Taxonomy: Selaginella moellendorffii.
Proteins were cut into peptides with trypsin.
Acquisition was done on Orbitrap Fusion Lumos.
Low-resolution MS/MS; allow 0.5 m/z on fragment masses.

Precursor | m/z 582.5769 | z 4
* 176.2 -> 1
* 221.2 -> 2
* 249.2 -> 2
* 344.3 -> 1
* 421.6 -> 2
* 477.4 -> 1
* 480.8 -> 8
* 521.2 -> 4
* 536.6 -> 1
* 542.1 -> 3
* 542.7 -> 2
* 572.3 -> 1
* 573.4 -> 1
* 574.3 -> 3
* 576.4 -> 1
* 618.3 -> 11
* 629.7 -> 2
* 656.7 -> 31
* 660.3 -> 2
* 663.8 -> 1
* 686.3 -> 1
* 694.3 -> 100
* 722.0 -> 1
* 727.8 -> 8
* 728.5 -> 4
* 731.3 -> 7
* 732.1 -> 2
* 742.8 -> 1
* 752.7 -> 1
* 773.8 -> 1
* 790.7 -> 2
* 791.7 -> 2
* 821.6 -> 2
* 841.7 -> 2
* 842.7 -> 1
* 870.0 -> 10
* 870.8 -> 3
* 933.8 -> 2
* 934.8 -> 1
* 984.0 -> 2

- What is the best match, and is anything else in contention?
  FTIDIPSDIKDIKPGQDVVVK, probability 99%

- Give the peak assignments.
  m/z 249.2: b2
m/z 727.8: b20³⁺ or y20³⁺
m/z 841.7: y8
m/z 842.7: y8 iso1
m/z 870.0: y16²⁺

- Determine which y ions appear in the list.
  y8 and y16.